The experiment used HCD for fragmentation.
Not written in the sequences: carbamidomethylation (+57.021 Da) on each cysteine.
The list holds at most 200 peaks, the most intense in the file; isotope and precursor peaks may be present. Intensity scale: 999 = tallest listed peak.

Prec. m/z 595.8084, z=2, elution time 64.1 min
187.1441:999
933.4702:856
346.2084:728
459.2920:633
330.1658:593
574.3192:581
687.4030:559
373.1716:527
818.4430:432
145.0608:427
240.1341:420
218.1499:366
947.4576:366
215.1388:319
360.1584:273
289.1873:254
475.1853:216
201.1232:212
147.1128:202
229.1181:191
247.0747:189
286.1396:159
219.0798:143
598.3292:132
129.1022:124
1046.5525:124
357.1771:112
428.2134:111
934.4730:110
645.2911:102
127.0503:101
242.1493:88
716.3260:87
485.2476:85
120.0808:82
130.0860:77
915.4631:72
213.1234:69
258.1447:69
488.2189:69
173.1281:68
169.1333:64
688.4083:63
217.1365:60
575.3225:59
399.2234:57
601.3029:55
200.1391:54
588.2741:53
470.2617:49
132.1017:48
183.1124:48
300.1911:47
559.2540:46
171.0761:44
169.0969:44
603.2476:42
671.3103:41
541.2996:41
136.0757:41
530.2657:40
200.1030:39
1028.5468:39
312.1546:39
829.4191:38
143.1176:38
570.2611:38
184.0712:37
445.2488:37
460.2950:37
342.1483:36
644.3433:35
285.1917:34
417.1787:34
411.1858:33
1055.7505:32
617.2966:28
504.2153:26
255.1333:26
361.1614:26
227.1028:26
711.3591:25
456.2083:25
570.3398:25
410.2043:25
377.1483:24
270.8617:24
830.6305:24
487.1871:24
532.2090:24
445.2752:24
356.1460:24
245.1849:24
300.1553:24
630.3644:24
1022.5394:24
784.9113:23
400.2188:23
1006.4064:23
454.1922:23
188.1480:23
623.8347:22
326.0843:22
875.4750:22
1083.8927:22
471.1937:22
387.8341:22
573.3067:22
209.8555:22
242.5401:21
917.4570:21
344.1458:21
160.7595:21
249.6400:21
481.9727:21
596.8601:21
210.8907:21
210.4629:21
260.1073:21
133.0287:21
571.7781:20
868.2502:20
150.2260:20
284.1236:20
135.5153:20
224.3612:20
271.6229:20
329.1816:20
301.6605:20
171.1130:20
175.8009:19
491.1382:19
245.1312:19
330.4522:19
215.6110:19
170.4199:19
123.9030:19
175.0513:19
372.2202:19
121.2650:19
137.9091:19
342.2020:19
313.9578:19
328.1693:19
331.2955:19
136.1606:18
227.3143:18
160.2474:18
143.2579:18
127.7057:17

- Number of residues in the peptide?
  11 amino acid residues.

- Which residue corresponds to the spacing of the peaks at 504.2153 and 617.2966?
  The interval measures 113.0813 and matches leucine or isoleucine (L/I), residue mass 113.0841.

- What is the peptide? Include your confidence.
  (carb)-TLDMLDLGAAK (prob. 0.99)

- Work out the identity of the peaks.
  y(1) 147.1128; y(2) 218.1499; y(3) 289.1873; y(4) 346.2084; y(5) 459.2920; y(6) 574.3192; y(7) 687.4030; y(8) 818.4430; y(9) 933.4702; y(10) 1046.5525; b(1) 145.0608; b(2) 258.1447; b(3) 373.1716; b(4) 504.2153; b(5) 617.2966; y(1)-H2O 129.1022; y(1)-NH3 130.0860; y(2)-H2O 200.1391; y(2)-NH3 201.1232; y(4)-NH3 329.1816; y(9)-H2O 915.4631; y(10)-H2O 1028.5468; b(2)-H2O 240.1341; internal LG-CO 143.1176; internal LG 171.1130; internal GAA 200.1030; internal ML-CO 217.1365; internal DM-CO 219.0798; internal LD 229.1181; internal LGA 242.1493; internal ML 245.1312; internal DM 247.0747; internal DLG 286.1396; internal LDL 342.2020; internal DLGA 357.1771; internal LDM 360.1584; internal LDLG 399.2234; internal DMLD 475.1853; internal LDM iso1 361.1614; y(5) iso1 460.2950; y(6) iso1 575.3225; y(7) iso1 688.4083; y(9) iso1 934.4730